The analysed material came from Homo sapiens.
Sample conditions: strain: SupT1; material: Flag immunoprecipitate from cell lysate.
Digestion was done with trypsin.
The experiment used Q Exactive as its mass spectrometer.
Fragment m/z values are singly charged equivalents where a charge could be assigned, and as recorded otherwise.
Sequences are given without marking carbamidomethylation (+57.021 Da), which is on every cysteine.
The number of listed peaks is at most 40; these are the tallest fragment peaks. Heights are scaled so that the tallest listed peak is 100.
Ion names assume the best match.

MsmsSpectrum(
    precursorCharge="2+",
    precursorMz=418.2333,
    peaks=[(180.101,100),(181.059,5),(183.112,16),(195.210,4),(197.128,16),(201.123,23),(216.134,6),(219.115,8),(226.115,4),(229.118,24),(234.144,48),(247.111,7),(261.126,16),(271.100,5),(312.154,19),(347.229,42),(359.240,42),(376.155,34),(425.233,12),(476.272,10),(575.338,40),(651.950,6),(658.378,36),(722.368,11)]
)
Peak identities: 234.144 = y2+, 347.229 = y3+, 476.272 = y4+, 575.338 = y5+, 722.368 = y6+, 261.126 = b2+, 216.134 = y2-H2O+, 658.378 = y6-CH4SO+, 197.128 = b2-CH4SO+, 376.155 = int. M(+15.99)VE
Proposed peptides: {"LM(+15.99)VELSK": "leaning", "M(+15.99)LVELSK": "doubtful"}
Neutral mass: 834.452 Da